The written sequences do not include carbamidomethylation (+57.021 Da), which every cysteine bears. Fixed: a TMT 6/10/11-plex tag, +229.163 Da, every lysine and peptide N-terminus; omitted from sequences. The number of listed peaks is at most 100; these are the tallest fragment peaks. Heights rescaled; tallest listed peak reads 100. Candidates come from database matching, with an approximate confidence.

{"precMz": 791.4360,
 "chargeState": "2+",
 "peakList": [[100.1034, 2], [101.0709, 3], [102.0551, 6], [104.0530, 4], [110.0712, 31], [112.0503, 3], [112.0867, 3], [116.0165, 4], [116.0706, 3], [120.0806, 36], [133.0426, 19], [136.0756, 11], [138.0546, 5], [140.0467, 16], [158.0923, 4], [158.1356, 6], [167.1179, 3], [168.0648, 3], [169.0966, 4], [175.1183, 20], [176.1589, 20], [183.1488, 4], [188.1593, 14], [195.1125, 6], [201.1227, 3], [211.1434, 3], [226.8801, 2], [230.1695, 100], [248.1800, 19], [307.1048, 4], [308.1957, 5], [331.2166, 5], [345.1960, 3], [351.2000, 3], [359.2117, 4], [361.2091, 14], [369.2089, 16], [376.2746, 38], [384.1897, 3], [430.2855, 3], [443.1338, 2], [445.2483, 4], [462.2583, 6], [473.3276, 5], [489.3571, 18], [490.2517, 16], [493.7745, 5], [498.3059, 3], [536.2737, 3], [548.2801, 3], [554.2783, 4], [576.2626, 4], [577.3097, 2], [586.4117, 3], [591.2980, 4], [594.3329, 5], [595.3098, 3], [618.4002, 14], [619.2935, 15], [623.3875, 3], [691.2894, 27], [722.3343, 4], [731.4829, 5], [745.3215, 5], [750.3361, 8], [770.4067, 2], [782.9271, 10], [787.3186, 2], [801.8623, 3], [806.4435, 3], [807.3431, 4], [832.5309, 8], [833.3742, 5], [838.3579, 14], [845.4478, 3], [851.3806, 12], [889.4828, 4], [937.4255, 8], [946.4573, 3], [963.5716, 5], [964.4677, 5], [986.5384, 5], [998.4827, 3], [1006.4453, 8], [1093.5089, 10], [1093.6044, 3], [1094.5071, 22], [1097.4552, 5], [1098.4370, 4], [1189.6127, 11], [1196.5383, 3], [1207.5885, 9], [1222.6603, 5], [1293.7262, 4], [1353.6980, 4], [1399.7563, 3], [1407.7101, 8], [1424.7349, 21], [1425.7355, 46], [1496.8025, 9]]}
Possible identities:
#1 MEEMTIEIK | 99%
Molecular formula: C63[13C]8H122N12[15N]2O21S2 | Precursor error: +0.9 ppm | Intensity explained: 33% | Bonds covered: 8 of 8 | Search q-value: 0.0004 | Protein match: Uncharacterized protein (NEMVEDRAFT_v1g211132, A7SER3) | Taxon: Nematostella vectensis | Precursor neutral mass: 1580.857 Da
Peak annotations:
376.27 y1+
489.36 y2+
618.40 y3+
731.48 y4+
832.53 y5+
963.57 y6+
361.21 b1+
490.25 b2+
619.29 b3+
750.34 b4+
851.38 b5+
964.47 b6+
1093.51 b7+
833.37 b5-H2O+
946.46 b6-H2O+
462.26 a2+
591.30 a3+
722.33 a4+
102.06 E immonium
104.05 M immonium
230.17 cleaved tag

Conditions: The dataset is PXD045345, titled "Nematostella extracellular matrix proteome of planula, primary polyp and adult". Taxon: Nematostella vectensis. Sample details: material: decellularized mesoglea (extracellular matrix). Peptides were generated by digestion with trypsin. Recorded on Q Exactive.